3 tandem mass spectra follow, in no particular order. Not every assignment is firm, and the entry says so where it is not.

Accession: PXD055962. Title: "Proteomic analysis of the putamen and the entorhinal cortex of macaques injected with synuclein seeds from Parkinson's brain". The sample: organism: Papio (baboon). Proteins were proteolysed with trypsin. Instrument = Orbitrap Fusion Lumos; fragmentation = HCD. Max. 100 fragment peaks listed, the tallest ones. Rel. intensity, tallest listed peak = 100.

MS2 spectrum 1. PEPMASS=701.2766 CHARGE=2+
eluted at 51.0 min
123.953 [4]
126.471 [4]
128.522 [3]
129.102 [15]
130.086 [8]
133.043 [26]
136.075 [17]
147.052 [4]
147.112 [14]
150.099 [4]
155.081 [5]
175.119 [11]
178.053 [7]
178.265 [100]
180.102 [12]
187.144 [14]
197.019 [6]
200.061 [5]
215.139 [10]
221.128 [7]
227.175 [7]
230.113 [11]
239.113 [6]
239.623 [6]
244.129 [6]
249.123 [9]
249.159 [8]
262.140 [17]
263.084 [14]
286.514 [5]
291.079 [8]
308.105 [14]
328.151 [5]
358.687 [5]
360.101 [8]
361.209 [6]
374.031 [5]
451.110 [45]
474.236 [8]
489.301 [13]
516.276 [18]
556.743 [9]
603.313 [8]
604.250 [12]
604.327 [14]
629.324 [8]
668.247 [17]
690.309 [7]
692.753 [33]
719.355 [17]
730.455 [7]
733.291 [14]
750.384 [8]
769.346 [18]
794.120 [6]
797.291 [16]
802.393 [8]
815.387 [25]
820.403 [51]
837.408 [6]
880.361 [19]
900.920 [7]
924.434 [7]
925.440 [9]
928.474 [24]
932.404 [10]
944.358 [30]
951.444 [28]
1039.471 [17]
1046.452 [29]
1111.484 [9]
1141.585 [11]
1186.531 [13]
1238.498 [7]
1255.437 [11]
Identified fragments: 147.11 y1, 262.14 y2, 361.21 y3, 489.30 y4, 604.33 y5, 719.36 y6, 820.40 y7, 951.44 y8, 1111.48 y9, 291.08 b2, 451.11 b3, 1255.44 b10, 129.10 y1-H2O, 130.09 y1-NH3, 244.13 y2-H2O, 802.39 y7-H2O, 263.08 a2, 133.04 C(cam) immonium
Putative IDs: {"C[Pyro-carbamidomethyl]FC[Carbamidomethyl]MTDDKVDK": "75%"}
Neutral mass: 1400.539 Da

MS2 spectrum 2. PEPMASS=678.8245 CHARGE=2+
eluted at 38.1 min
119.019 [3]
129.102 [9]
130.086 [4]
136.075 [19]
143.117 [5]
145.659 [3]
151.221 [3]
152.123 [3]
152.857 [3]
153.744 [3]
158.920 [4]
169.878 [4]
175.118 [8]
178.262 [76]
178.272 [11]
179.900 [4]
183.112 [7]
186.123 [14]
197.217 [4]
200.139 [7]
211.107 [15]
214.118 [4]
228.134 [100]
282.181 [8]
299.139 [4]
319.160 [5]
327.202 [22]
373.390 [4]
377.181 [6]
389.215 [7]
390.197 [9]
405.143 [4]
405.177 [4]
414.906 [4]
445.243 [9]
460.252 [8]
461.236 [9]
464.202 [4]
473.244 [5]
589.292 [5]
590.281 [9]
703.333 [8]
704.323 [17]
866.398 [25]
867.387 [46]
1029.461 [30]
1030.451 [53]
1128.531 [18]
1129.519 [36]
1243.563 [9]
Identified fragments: 390.20 y4, 461.24 y5, 590.28 y6, 704.32 y7, 867.39 y8, 1030.45 y9, 1129.52 y10, 1243.56 y11, 228.13 b2, 327.20 b3, 129.10 y1-H2O, 130.09 y1-NH3, 186.12 y2-H2O, 211.11 b2-NH3, 473.24 b4-NH3, 200.14 a2, 214.12 int. NV, 377.18 int. NVY, 136.08 Y immonium
Putative IDs: {"INVYYNEAT[Formyl]GGK": "85%"}
Neutral mass: 1355.634 Da

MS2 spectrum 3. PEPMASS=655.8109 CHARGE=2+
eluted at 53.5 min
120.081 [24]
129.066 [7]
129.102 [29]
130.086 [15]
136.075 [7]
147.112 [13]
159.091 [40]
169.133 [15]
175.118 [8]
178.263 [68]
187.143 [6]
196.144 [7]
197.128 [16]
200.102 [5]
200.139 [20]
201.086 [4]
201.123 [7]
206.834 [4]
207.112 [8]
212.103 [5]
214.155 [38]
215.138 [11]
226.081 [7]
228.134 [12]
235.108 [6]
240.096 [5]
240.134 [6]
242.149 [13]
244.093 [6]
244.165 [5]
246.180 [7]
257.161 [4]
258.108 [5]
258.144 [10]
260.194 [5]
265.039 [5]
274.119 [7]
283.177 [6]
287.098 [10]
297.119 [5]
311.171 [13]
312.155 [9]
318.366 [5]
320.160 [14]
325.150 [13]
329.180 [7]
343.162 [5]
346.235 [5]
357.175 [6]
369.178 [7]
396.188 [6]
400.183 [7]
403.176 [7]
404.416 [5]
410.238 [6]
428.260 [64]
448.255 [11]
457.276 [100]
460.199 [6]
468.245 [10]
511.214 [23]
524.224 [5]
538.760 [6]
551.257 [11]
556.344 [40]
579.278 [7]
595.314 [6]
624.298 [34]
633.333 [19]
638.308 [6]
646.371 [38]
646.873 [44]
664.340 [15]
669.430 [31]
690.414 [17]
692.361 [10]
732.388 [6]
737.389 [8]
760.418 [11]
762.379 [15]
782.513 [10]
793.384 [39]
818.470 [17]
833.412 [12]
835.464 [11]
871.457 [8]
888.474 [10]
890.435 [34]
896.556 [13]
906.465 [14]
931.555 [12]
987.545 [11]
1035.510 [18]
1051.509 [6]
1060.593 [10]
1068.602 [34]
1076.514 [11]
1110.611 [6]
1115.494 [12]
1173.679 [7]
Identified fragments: 320.16 y3, 448.26 y4, 633.33 y6, 762.38 y7, 833.41 y8, 890.44 y9, 1076.51 y10, 538.76 y10(2+), 235.11 b2, 403.18 b3-H2O, 460.20 b4-H2O, 207.11 a2, 120.08 F immonium, 159.09 W immonium
Putative IDs: {"FSWGAEGQKPGF": "90%"}
Neutral mass: 1309.607 Da